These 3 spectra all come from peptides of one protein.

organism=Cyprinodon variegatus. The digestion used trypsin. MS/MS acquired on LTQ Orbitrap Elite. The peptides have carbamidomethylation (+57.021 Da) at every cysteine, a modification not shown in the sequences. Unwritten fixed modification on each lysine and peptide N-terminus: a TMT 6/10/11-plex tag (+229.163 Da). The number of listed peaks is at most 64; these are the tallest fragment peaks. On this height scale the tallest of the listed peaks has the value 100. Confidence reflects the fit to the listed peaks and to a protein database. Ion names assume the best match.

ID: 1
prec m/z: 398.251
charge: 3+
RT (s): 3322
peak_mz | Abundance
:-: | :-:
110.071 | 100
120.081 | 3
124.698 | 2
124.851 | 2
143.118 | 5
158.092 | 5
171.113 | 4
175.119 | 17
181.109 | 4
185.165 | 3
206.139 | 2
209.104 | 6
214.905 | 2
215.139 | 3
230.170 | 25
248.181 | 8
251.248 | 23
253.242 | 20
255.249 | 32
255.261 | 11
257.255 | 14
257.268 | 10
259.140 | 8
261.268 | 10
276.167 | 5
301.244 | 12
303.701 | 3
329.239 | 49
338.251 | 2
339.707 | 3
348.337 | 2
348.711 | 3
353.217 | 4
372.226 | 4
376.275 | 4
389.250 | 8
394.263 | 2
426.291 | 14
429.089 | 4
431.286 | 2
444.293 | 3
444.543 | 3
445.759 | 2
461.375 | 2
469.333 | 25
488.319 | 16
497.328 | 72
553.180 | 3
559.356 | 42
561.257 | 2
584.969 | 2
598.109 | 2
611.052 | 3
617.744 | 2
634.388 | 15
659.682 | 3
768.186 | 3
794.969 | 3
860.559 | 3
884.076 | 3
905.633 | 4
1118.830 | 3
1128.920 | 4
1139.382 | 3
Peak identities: {"imm H": 110.071, "int(AV-28)": 143.118, "y(1)-17": 158.092, "int(AV)": 171.113, "y(1)": 175.119, "int(AH-28)": 181.109, "int(AH)": 209.104, "int(IT)": 215.139, "tag ion": 230.170, "y(2)-17": 259.140, "y(2)": 276.167, "a(1)": 301.244, "b(1)": 329.239, "y(6)-18^2+": 339.707, "y(6)^2+": 348.711, "b(5)^2+": 353.217, "y(3)-17": 372.226, "y(3)": 389.250, "b(2)": 426.291, "a(3)": 469.333, "y(4)": 488.319, "b(3)": 497.328, "y(5)": 559.356, "b(4)": 634.388}
Match: VPAHAVITR (99%)

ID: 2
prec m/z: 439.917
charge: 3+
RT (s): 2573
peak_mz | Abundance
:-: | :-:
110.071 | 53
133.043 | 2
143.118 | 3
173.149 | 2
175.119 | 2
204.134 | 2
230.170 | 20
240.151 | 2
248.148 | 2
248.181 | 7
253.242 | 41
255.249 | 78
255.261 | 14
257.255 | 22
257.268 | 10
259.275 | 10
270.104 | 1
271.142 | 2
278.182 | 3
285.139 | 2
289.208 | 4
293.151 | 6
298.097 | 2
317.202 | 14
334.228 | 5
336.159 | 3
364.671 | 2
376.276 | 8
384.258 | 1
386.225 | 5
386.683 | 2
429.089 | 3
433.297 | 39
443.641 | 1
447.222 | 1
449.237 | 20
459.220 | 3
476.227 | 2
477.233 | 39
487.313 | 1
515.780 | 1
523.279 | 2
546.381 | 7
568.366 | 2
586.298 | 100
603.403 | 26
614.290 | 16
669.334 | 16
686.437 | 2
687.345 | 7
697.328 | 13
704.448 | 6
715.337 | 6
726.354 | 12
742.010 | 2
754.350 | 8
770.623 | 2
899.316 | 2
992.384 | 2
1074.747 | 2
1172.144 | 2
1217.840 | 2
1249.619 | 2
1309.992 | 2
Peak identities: {"imm H": 110.071, "imm C(cam)": 133.043, "tag ion": 230.170, "int(CH-28)": 270.104, "a(1)": 289.208, "int(CH)": 298.097, "b(1)": 317.202, "y(1)": 376.276, "b(5)^2+": 386.683, "y(2)": 433.297, "a(2)": 449.237, "b(2)-18": 459.220, "b(2)": 477.233, "y(3)": 546.381, "a(3)": 586.298, "y(4)": 603.403, "b(3)": 614.290, "y(5)-18": 686.437, "a(4)": 687.345, "b(4)-18": 697.328, "y(5)": 704.448, "b(4)": 715.337, "b(5)-18": 754.350}
Match: SCHTGLGK (99%)

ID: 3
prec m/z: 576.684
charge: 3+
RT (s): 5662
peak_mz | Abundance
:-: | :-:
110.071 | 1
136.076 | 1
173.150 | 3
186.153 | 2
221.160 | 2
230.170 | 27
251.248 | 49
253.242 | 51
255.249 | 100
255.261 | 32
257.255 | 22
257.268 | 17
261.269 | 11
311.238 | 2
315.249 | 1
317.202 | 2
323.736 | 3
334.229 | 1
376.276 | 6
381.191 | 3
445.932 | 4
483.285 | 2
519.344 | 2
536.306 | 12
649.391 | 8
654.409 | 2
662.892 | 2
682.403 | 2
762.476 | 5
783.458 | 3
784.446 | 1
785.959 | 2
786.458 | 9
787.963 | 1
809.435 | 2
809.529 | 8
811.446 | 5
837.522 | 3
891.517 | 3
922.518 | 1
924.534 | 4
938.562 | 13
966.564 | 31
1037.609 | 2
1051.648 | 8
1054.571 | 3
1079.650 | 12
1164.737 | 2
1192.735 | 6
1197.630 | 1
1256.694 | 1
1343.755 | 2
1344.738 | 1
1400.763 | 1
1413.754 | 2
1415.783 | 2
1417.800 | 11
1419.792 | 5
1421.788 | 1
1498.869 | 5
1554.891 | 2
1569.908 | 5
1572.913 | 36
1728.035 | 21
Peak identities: {"imm Y": 136.076, "tag ion": 230.170, "b(1)": 317.202, "y(1)": 376.276, "y(2)": 536.306, "y(3)": 649.391, "y(4)": 762.476, "a(3)": 809.529, "b(3)": 837.522, "y(5)": 891.517, "b(4)": 966.564, "a(5)": 1051.648, "y(6)": 1054.571, "b(5)": 1079.650, "a(6)": 1164.737, "b(6)": 1192.735, "parent": 1728.035}
Match: SKYELLCK (99%)

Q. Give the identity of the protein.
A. Serotransferrin (A0A3Q2DRA0).

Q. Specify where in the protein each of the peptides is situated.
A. SCHTGLGK (125-132), SKYELLCK (228-235), VPAHAVITR (253-261).

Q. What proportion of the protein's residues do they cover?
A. In residues: 25 of 689, or 4%.